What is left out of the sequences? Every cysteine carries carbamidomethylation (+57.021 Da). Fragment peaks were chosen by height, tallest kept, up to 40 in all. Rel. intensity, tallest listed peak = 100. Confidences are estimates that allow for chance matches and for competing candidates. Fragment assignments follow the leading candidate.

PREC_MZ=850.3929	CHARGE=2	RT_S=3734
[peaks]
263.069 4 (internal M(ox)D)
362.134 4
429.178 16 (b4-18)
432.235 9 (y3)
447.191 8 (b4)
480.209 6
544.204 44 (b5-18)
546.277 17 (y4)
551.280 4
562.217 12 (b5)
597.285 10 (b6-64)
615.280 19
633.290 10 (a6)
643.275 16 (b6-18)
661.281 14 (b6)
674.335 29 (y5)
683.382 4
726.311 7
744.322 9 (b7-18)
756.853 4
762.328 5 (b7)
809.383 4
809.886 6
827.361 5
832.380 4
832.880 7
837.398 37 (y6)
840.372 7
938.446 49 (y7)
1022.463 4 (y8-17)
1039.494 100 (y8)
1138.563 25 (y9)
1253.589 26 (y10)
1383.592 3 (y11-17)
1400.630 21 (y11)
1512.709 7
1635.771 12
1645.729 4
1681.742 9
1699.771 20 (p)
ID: EGLM(ox)DVTTYQNWAR
Confidence: 99%
PTMs: oxidation on M4
Formula: C73H110N20O25S
Monoisotopic mass: 1698.7672 Da
Residues whose order the peaks leave open: E1-L3, W12-R14

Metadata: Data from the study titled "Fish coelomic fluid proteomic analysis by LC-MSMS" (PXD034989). Protein digestion was performed with trypsin. Acquired on timsTOF Pro.